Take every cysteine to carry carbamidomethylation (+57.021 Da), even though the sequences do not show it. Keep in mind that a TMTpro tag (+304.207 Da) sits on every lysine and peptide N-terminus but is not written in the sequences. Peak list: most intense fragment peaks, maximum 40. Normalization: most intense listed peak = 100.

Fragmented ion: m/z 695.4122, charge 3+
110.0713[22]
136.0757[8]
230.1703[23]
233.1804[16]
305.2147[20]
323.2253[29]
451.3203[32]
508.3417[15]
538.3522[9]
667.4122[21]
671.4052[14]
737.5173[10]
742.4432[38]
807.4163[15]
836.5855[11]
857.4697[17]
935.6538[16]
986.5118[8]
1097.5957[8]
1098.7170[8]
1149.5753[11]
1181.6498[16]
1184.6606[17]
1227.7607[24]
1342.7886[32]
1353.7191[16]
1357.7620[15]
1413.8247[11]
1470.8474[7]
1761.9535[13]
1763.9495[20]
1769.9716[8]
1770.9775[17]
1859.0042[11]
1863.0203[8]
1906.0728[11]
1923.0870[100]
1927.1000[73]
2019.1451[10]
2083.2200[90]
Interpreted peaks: 451.3203 y1+ +K, 508.3417 y2+ +G, 671.4052 y3+ +Y, 742.4432 y4+ +A, 737.5173 b1+ +K, 836.5855 b2+ +V, 935.6538 b3+ +V, 1098.7170 b4+ +Y, 1227.7607 b5+ +E, 136.0757 immonium Y, 305.2147 tag ion
Proposed sequence: KVVYENAYGK as its M+1 isotope 0.90
Mods: only the fixed ones | Intensity explained: 23% | Precursor neutral mass: 2083.215 Da (M+1 peak)

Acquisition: Source organism: Rattus norvegicus. Recorded for this sample: material: hippocampus; time: aged (70 weeks old at start); tmt mix: ethanol gavage and water gavage rats; fraction: 9. Digestion: trypsin. MS instrument: Q Exactive HF.